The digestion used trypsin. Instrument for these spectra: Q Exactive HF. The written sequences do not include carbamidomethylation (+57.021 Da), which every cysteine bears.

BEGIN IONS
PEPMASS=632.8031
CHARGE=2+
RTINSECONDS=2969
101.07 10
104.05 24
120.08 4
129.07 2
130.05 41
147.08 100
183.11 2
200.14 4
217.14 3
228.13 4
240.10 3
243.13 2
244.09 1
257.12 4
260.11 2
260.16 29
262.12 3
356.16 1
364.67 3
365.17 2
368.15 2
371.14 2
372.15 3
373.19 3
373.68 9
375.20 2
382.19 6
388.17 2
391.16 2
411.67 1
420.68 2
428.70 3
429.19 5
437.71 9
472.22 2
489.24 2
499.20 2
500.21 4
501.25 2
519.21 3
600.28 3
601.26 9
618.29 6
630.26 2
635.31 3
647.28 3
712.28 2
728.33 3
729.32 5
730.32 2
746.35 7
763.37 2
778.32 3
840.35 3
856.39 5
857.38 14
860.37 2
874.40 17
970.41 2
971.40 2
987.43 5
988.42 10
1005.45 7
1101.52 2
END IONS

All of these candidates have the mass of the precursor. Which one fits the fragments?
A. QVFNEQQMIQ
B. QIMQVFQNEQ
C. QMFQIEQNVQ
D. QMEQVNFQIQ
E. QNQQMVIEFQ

Option A, QVFNEQQMIQ. The matched b and y ions number 9 for A, 3 for B, 2 for C, 5 for D and 3 for E.

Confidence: very strong, 99%
Fragment annotation: y1 = 147.08, y2 = 260.16, b2 = 228.13, b3 = 375.20, b4 = 489.24, b5 = 618.29, b6 = 746.35, b7 = 874.40, b8 = 1005.45, y1-H2O = 129.07, y1-NH3 = 130.05, y2-NH3 = 243.13, y3-H2O = 373.19, y4-H2O = 501.25, b4-NH3 = 472.22, b5-H2O = 600.28, b5-NH3 = 601.26, b6-H2O = 728.33, b6-NH3 = 729.32, b7-H2O = 856.39, b7-NH3 = 857.38, b8-H2O = 987.43, b8-NH3 = 988.42, a1 = 101.07, a2 = 200.14, int. NE = 244.09, int. QQ = 257.12, int. QM = 260.11, int. FN = 262.12, int. NEQ = 372.15, int. QQM = 388.17, int. NEQQ = 500.21, imm(M) = 104.05, imm(F) = 120.08